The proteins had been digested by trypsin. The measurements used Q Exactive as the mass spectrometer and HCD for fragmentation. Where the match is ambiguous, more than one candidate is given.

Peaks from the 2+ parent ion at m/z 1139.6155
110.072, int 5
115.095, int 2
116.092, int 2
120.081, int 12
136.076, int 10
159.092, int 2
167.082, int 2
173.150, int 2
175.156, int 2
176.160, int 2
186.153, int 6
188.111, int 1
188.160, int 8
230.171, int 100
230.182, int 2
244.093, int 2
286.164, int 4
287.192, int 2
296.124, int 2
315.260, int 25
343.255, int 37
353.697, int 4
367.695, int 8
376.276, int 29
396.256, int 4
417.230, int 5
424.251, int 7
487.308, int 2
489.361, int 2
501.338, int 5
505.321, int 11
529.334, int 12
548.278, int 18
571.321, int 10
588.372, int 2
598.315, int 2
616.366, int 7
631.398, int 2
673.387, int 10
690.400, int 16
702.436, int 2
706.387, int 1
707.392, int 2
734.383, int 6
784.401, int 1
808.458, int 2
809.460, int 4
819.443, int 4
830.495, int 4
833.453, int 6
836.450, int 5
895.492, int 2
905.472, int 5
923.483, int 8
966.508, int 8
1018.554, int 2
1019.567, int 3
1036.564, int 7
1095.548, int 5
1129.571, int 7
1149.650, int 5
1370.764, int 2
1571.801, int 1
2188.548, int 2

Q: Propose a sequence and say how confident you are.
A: (+229.16)-LWSGYSLLYFEGQEK(+229.16)
Confidence: confident, 99%
Could also be: none found

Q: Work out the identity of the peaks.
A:
mz,ion
120.08,immonium F
136.08,immonium Y
159.09,immonium W
230.17,tag ion
315.26,a1+
343.26,b1+
376.28,y1+
487.31,y2-H2O+
501.34,a2+
505.32,y2+
529.33,b2+
588.37,a3+
616.37,b3+
673.39,b4+
690.40,y4+
808.46,a5+
819.44,y5+
836.45,b5+
895.49,a6+
905.47,b6-H2O+
923.48,b6+
966.51,y6+
1018.55,b7-H2O+
1036.56,b7+
1129.57,y7+
1149.65,b8+

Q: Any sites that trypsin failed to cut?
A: None.

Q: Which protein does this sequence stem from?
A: Collagen alpha-2(IV) chain (Col4a2, P08122), residues 1506 to 1520.